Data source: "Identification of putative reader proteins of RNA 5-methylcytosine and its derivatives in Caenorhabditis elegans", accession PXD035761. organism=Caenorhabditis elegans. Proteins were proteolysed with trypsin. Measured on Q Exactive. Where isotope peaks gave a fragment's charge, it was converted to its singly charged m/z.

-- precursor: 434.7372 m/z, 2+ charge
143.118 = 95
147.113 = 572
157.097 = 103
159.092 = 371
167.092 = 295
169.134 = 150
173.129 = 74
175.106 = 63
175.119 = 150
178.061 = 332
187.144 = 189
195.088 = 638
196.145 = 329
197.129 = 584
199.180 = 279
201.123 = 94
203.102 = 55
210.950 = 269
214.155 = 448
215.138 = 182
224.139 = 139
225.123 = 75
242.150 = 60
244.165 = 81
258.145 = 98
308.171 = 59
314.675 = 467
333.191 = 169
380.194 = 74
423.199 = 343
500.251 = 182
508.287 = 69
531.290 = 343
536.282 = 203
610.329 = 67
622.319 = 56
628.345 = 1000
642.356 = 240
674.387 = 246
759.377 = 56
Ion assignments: b2 = 195.088, y1 = 147.113, imm. W = 159.092, b4 = 423.199, a2 = 167.092, y5 = 674.387, b5 = 536.282, y2 = 333.191, a5 = 508.287, b3 = 308.171
Best match: GHLDIWK (confidence 98%)
Modifications: none
Formula: C41H61N11O10
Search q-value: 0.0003
Protein's organism: Caenorhabditis elegans
Measured neutral mass: 867.460 Da